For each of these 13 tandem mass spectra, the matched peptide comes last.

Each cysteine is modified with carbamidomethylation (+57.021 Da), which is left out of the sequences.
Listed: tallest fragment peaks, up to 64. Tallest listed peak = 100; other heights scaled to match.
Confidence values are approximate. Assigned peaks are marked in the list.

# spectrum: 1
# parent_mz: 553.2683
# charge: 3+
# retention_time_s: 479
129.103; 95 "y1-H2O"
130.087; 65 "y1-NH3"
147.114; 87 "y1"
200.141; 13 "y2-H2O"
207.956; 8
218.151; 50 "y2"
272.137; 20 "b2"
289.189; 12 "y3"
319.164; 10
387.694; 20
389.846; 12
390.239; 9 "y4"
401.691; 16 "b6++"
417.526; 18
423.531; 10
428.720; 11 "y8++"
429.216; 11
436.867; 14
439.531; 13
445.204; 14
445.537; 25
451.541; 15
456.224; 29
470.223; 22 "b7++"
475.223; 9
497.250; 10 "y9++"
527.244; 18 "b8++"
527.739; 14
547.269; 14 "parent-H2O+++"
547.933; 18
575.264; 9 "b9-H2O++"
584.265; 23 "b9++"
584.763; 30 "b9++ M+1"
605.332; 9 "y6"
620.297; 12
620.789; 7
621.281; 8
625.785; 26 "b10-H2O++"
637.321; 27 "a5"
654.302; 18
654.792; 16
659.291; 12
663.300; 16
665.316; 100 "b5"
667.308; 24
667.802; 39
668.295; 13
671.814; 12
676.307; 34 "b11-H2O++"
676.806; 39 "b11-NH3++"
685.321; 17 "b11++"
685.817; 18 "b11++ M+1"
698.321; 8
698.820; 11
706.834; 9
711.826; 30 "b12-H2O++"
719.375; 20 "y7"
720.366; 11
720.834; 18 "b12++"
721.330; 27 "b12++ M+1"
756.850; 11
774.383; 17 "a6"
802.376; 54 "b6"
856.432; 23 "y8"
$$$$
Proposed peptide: RDQQHHHNNTTAAK [almost certain]
Modifications: none | Elemental formula: C66H104N28O23 | Share of listed intensity explained: 67% | Protein match: Ankyrin repeat domain-containing protein 17 isoform X1 (LOC113496677, A0A7E5VUF2) | Organism: Trichoplusia ni

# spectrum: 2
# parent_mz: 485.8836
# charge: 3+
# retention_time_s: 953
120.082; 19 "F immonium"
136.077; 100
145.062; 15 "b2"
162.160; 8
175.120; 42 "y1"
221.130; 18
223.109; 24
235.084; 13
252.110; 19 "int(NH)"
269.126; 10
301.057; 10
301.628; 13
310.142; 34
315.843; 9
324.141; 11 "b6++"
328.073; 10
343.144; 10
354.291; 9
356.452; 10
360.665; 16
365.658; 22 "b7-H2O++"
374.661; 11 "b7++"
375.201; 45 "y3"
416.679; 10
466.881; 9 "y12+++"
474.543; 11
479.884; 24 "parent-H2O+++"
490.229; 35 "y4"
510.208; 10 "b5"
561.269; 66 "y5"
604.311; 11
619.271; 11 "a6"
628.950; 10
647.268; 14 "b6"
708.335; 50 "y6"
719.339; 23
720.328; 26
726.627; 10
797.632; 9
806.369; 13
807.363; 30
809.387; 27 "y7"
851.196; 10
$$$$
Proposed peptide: GSNHNHTFADAER [almost certain]
Modifications: none | Elemental formula: C59H86N22O22 | Share of listed intensity explained: 49% | Protein match: Ribosome-binding protein 1-like isoform X1 (LOC113504836, A0A7E5WSG9) | Organism: Trichoplusia ni

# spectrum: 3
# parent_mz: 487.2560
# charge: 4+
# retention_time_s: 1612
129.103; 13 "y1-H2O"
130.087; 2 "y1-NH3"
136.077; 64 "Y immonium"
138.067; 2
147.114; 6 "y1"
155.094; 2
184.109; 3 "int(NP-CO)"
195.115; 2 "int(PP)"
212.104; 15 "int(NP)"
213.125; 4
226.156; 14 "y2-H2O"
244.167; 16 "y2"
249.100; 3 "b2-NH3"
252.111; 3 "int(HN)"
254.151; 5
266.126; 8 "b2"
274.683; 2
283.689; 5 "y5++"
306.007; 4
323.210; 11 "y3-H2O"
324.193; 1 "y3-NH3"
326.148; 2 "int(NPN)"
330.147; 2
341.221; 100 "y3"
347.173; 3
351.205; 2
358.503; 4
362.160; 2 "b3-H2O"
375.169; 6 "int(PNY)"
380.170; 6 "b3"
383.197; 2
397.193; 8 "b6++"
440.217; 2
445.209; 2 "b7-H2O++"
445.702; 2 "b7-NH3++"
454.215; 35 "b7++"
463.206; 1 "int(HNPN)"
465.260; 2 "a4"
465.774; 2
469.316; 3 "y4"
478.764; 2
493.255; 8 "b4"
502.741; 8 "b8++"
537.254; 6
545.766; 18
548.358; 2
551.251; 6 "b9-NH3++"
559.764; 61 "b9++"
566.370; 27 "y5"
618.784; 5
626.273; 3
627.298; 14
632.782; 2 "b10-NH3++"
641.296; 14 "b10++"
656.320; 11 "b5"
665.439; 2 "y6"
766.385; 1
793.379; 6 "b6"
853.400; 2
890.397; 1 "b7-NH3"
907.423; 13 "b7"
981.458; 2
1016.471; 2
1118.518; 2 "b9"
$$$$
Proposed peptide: HQNLYHNPNYVPKPPK [almost certain]
Modifications: none | Elemental formula: C90H132N26O23 | Share of listed intensity explained: 85% | Protein match: Transcriptional repressor CTCFL-like (LOC113503682, A0A7E5WLA4) | Organism: Trichoplusia ni

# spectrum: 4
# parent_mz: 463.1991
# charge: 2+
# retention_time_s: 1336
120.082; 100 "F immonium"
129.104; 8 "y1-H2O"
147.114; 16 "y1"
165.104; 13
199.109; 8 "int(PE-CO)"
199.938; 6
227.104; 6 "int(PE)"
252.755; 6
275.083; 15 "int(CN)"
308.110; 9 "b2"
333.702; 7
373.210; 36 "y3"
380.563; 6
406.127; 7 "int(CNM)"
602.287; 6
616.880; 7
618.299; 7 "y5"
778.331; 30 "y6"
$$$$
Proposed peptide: FCNMPEK [almost certain]
Modifications: only the fixed ones | Elemental formula: C39H60N10O12S2 | Share of listed intensity explained: 83% | Protein match: Conserved oligomeric Golgi complex subunit 6 (LOC113493469, A0A7E5VG51) | Organism: Trichoplusia ni

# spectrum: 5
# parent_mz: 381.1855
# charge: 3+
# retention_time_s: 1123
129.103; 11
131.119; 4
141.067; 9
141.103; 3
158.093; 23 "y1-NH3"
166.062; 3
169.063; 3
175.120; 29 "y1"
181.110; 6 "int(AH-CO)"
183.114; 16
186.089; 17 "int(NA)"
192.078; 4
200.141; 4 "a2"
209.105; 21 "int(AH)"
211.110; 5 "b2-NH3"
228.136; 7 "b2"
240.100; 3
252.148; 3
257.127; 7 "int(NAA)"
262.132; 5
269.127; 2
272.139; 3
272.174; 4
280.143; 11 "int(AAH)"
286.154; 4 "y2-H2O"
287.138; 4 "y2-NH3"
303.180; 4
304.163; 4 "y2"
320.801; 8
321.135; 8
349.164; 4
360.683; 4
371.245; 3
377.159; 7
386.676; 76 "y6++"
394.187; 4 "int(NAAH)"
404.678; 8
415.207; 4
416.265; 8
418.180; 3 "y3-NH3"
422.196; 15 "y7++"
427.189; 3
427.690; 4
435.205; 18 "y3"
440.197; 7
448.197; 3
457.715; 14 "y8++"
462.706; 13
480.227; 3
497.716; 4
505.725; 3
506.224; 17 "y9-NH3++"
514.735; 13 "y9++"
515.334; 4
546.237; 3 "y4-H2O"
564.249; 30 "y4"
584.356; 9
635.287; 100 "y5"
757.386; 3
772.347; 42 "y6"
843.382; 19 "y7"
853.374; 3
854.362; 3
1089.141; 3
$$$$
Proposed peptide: LNAAHAEMER [almost certain]
Modifications: none | Elemental formula: C46H76N16O16S | Share of listed intensity explained: 72% | Protein match: Rho-associated protein kinase let-502 (LOC113493196, A0A7E5VF05) | Organism: Trichoplusia ni

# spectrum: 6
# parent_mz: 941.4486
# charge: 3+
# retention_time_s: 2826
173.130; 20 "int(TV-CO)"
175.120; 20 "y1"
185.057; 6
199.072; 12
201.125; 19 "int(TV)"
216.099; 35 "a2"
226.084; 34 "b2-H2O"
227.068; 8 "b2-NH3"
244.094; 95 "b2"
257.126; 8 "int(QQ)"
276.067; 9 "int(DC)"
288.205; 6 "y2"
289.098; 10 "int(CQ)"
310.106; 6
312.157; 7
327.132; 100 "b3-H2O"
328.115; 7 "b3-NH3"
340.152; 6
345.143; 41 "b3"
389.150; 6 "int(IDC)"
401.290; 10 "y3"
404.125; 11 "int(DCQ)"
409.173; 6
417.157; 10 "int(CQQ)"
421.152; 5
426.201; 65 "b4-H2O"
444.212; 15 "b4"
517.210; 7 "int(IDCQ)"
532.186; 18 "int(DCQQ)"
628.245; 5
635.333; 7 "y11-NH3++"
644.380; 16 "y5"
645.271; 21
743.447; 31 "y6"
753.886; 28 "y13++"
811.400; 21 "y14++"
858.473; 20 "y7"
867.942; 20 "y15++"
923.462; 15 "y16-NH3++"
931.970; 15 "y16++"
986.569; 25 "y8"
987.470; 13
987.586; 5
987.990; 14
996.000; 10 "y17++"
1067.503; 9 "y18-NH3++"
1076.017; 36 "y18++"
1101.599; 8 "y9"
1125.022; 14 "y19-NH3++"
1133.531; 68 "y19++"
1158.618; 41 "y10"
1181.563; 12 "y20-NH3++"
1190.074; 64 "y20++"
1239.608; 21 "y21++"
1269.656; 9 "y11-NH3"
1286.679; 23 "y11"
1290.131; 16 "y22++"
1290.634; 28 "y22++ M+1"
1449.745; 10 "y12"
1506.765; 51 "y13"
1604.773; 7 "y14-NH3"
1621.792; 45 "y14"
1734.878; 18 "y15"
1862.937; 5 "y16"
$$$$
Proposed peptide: NETVIDCQQIDGYQGDKDVNELLR [almost certain]
Modifications: only the fixed ones | Elemental formula: C117H188N34O45S | Share of listed intensity explained: 92%

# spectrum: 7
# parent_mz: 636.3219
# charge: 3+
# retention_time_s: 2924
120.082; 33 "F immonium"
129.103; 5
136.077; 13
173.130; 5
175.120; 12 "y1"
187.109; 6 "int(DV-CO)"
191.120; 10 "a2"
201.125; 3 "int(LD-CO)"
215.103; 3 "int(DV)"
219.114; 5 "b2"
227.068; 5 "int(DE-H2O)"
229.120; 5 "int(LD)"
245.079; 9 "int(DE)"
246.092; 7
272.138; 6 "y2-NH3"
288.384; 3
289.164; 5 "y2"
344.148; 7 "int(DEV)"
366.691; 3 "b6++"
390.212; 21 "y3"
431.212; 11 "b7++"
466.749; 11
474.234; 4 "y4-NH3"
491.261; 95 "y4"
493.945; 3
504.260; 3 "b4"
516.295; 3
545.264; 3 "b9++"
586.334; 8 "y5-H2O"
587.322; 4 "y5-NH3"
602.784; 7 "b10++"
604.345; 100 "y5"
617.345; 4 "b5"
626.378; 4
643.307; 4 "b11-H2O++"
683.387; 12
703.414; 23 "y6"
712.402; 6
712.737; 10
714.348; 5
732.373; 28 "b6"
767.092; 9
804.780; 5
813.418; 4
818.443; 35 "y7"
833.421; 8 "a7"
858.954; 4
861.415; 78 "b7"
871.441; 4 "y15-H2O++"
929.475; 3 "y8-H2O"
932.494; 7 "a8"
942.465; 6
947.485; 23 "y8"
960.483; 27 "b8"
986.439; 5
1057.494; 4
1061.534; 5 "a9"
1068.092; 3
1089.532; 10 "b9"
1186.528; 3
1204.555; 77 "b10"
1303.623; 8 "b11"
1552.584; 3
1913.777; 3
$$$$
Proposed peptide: FAERLDEVEDVLTTNR [almost certain]
Modifications: none | Elemental formula: C81H131N23O30 | Share of listed intensity explained: 84% | Protein match: Complex I-49kD (LOC113502730, A0A7E5WJ80) | Organism: Trichoplusia ni

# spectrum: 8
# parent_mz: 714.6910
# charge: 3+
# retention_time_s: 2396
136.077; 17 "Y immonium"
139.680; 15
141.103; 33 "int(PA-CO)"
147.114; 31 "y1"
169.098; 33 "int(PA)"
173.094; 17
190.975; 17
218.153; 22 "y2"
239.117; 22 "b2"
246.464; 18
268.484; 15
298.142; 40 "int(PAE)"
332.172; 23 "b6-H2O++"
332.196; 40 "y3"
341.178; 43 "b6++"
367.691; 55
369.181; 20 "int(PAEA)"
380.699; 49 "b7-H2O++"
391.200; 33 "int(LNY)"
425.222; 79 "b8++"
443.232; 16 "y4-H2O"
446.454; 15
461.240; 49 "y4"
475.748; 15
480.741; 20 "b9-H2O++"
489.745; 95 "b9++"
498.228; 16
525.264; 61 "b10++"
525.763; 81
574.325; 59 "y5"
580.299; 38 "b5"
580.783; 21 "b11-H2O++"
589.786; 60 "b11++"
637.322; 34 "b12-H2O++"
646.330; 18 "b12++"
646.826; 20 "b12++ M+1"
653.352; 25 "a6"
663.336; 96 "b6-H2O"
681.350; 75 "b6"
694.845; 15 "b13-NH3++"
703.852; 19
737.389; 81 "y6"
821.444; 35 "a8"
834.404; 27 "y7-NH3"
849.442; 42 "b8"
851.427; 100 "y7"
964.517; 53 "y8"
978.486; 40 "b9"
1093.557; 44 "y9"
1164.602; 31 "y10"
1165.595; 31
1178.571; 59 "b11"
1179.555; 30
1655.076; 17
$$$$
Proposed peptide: THRGQTPAEAELNYLENAK [almost certain]
Modifications: none | Elemental formula: C91H144N28O32 | Share of listed intensity explained: 82% | Protein match: Protein 4.1 homolog isoform X1 (LOC113494423, A0A7E5VJS5) | Organism: Trichoplusia ni

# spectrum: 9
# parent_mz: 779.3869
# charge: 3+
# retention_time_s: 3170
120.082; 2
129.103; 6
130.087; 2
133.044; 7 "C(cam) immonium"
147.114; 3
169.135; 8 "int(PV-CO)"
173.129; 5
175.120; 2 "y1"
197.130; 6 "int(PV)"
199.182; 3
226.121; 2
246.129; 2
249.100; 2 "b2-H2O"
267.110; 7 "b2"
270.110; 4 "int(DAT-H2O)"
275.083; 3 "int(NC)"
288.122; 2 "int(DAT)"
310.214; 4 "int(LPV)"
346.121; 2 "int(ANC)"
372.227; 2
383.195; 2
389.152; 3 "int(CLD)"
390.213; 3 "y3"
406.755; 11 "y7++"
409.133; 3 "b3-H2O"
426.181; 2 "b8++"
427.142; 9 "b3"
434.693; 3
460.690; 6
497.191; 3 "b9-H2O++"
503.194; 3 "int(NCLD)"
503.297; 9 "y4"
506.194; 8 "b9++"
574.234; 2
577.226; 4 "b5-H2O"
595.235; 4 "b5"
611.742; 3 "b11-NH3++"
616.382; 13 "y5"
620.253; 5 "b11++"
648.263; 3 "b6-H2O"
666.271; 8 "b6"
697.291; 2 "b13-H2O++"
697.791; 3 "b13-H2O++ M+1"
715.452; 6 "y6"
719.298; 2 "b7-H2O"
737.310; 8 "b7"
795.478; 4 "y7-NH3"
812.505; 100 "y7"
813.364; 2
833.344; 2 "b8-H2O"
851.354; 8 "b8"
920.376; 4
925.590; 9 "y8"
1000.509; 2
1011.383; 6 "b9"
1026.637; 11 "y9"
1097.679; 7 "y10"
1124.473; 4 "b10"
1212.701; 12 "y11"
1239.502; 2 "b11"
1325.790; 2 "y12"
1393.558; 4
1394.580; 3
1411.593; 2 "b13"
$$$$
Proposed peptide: EHCPAAANCLDATLPVILNTR [almost certain]
Modifications: only the fixed ones | Elemental formula: C98H162N30O32S2 | Share of listed intensity explained: 85% | Protein match: Rho GTPase-activating protein 190 isoform X1 (LOC113498072, A0A7E5VZJ4) | Organism: Trichoplusia ni

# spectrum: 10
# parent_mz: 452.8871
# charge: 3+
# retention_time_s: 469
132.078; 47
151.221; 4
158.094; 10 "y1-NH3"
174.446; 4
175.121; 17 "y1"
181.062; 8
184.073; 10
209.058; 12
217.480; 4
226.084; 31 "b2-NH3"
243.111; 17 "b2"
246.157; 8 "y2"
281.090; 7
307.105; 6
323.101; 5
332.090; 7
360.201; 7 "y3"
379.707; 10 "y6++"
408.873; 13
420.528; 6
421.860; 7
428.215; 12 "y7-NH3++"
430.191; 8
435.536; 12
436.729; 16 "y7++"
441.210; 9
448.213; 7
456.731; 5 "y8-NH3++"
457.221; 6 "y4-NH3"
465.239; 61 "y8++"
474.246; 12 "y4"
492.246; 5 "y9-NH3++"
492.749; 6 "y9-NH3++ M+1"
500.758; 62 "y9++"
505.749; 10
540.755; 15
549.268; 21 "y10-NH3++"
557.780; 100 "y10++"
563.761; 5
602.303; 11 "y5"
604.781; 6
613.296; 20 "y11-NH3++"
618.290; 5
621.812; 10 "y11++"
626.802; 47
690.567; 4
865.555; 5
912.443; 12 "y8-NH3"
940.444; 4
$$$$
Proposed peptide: NQNAGNRQNNAR [almost certain]
Modifications: none | Elemental formula: C50H85N25O20 | Share of listed intensity explained: 62% | Protein match: Protein PRRC2C-like (LOC113493000, A0A7E5VE28) | Organism: Trichoplusia ni

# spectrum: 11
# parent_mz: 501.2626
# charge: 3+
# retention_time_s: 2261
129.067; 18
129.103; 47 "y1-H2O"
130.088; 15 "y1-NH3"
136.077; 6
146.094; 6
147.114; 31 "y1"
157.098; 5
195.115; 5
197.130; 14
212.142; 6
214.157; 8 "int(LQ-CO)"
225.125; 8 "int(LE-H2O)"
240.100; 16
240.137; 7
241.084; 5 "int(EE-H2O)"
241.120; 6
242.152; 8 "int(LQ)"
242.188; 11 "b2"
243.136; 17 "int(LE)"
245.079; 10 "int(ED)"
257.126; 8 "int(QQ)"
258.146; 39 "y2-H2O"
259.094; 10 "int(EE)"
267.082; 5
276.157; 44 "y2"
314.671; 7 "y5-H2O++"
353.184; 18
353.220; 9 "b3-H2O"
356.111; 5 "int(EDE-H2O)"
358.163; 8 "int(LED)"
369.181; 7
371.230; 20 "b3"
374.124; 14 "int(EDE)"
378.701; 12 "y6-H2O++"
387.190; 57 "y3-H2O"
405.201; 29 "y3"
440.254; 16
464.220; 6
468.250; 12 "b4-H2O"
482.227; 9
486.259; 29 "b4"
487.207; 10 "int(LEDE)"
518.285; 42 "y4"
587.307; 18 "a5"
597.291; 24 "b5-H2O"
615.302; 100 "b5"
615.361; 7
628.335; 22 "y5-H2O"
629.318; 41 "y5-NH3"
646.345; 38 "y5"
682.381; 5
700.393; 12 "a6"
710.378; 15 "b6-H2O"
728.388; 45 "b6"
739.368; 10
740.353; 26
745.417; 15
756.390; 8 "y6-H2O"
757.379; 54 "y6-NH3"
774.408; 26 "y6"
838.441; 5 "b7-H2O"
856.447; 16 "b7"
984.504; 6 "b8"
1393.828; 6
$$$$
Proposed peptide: KLEDELQQIEEK [almost certain]
Modifications: none | Elemental formula: C64H108N16O25 | Share of listed intensity explained: 81% | Protein match: SWI/SNF-related matrix-associated actin-dependent regulator of chromatin subfamily E member 1-like isoform X1 (LOC113500358, A0A7E5W8B8) | Organism: Trichoplusia ni

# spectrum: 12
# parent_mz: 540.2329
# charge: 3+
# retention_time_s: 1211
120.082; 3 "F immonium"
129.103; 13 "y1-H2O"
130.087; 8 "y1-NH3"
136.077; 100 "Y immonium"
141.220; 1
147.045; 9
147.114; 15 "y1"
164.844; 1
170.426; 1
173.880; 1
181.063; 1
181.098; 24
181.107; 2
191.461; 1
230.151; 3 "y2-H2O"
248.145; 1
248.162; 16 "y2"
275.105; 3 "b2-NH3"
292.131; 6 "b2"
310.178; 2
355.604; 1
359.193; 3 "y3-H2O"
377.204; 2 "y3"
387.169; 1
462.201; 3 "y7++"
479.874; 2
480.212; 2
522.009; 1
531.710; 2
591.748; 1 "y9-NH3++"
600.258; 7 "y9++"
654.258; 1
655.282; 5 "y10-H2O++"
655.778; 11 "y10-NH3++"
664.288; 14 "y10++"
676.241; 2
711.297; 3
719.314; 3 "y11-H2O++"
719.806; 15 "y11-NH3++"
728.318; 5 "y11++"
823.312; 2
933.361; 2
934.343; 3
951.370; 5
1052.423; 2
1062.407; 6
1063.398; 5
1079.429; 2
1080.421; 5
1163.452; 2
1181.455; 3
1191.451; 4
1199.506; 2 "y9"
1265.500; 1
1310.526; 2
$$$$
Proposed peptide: YQQFERDCDETK [almost certain]
Modifications: only the fixed ones | Elemental formula: C67H99N19O26S | Share of listed intensity explained: 70% | Protein match: Spectrin alpha chain isoform X1 (LOC113494614, A0A7E5VKL6) | Organism: Trichoplusia ni

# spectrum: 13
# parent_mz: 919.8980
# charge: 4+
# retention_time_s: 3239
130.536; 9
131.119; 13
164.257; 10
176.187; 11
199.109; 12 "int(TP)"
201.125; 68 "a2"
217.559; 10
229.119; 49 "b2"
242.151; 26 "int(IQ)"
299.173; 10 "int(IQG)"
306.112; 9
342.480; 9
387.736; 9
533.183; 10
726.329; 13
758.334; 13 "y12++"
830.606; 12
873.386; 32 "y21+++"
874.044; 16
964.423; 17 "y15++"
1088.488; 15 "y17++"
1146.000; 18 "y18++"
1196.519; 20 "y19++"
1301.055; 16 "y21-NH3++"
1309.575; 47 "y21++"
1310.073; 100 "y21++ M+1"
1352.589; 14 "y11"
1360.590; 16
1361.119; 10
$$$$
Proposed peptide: DIIQGDSNDTPETDTFFQHYFMNHCNSLSSR [highly likely]
Modifications: only the fixed ones | Elemental formula: C156H226N44O56S2 | Share of listed intensity explained: 75% | Protein match: Uncharacterized protein LOC113496173 isoform X1 (LOC113496173, A0A7E5VRZ5) | Organism: Trichoplusia ni

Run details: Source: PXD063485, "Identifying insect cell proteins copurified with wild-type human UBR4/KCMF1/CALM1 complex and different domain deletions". The sample originates from Trichoplusia ni. Experimental condition: strain: High Five cells; material: purified recombinant human UBR4/KCMF1/CALM1 complex with copurified insect proteins; extract: HisTrap affinity and size-exclusion purification. Protease: trypsin. MS instrument: Orbitrap Exploris 480 | fragmentation: HCD.